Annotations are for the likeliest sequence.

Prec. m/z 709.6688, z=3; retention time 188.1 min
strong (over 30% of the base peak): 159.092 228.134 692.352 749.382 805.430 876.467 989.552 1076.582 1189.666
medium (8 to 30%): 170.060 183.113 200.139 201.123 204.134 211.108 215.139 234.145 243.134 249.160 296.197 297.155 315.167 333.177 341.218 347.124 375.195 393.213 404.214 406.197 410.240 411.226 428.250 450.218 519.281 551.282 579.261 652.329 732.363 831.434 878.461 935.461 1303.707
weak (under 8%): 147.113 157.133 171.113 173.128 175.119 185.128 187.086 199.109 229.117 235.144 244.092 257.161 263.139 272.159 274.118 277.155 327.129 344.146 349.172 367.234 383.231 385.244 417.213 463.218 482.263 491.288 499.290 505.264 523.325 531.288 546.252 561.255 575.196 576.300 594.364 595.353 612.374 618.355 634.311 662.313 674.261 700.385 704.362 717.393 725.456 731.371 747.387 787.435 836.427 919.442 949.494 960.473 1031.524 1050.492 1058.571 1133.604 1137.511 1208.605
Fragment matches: 147.113 (y1), 333.177 (y2), 404.214 (y3), 551.282 (y4), 652.329 (y5), 749.382 (y6), 375.195 (y6++), 935.461 (y7), 1050.492 (y8), 1137.511 (y9), 243.134 (b2), 406.197 (b3), 519.281 (b4), 618.355 (b5), 747.387 (b6), 919.442 (b8), 315.167 (y2-H2O), 731.371 (y6-H2O), 732.363 (y6-NH3), 215.139 (a2), 491.288 (a4), 244.092 (internal-DGA), 344.146 (internal-VED), 417.213 (internal-PTFA), 505.264 (internal-EYIV), 159.092 (imm. W)
First choice: IEYIVEDGASDWPTFAE[Carbamidomethyl]K
Est. probability: 0.40
Alternatives: IEYIVEDGASDWPTFAEK[Carbamidomethyl] (prob. 0.35); something else (prob. 0.25)
Measured neutral mass: 2125.985 Da

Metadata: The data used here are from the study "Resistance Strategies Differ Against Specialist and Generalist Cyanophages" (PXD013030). Sample details: organism: Synechococcus; treatment: cyanophage infection. Peptides were produced with trypsin as the protease. Fragmentation by HCD; spectra measured on Q Exactive.